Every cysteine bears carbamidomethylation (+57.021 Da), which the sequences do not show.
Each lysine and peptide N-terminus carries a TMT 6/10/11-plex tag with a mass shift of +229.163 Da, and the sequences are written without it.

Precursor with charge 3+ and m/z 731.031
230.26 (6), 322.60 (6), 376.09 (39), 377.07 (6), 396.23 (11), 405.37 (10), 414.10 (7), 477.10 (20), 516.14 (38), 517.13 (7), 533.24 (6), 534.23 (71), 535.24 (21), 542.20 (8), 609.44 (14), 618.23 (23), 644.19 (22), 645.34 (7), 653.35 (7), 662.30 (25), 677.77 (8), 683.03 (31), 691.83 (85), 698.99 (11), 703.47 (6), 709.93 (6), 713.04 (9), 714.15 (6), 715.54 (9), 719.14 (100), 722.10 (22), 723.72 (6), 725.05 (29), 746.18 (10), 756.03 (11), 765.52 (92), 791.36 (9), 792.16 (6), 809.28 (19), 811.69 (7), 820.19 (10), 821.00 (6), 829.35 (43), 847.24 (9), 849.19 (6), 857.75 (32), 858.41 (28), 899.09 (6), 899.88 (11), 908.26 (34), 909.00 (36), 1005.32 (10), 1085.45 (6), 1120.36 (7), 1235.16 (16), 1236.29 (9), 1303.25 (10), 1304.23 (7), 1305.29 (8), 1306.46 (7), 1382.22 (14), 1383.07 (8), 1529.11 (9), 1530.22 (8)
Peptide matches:
- PSQGM[Oxidation]TSADDFFQGTK 0.98
Modified residues: oxidation on M5 | Molecular formula: C89[13C]8H149N21[15N]2O32S | Calculated monoisotopic mass: 2190.0669 Da | Explained intensity: 66% | Cleavages seen: 12 of 15 | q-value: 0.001 | Protein: Dihydropyrimidinase-related protein 1 (Crmp1, P97427) | Protein positions: 79-94 | Species: Mus musculus | Residues the ladder does not order: P1-S2, G4-M5, S7-A8
Explained peaks:
230.26 6 none
322.60 6 none
376.09 39 y1
377.07 6 y1 13C
396.23 11 none
405.37 10 y5^2+
414.10 7 b2
477.10 20 y2
516.14 38 y3-H2O
517.13 7 none
533.24 6 none
534.23 71 y3
535.24 21 y3 13C
542.20 8 b3
609.44 14 none
618.23 23 b10^2+
644.19 22 y4-H2O
645.34 7 y4-H2O 13C
653.35 7 none
662.30 25 y4
677.77 8 none
683.03 31 b11-H2O^2+
691.83 85 b11^2+
698.99 11 none
703.47 6 none
709.93 6 none
713.04 9 none
714.15 6 none
715.54 9 none
719.14 100 none
722.10 22 none
723.72 6 y11^2+
725.05 29 precursor-H2O^3+
746.18 10 b5
756.03 11 none
765.52 92 b12^2+
791.36 9 y5-H2O
792.16 6 none
809.28 19 y5
811.69 7 none
820.19 10 b13-H2O^2+
821.00 6 none
829.35 43 b13^2+
847.24 9 b6
849.19 6 none
857.75 32 b14^2+
858.41 28 none
899.09 6 none
899.88 11 none
908.26 34 b15^2+
909.00 36 none
1005.32 10 b8
1085.45 6 none
1120.36 7 b9
1235.16 16 b10
1236.29 9 b10 13C
1303.25 10 none
1304.23 7 none
1305.29 8 none
1306.46 7 none
1382.22 14 b11
1383.07 8 b11 13C
1529.11 9 none
1530.22 8 none

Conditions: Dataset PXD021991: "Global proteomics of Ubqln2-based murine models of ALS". Species listed for the study: Homo sapiens and Mus musculus. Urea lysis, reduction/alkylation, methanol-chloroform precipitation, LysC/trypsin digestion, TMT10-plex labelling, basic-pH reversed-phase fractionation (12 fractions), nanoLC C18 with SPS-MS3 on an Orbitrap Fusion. Experimental condition: material: hippocampus; tmt channels: Ubqln2 knockout and wild type littermates mixed; method: TMT10-plex SPS-MS3, Orbitrap Fusion; fraction: 7. enzyme=trypsin. Fragmentation by CID. Fragment masses are of low resolution, good to about 0.5 m/z.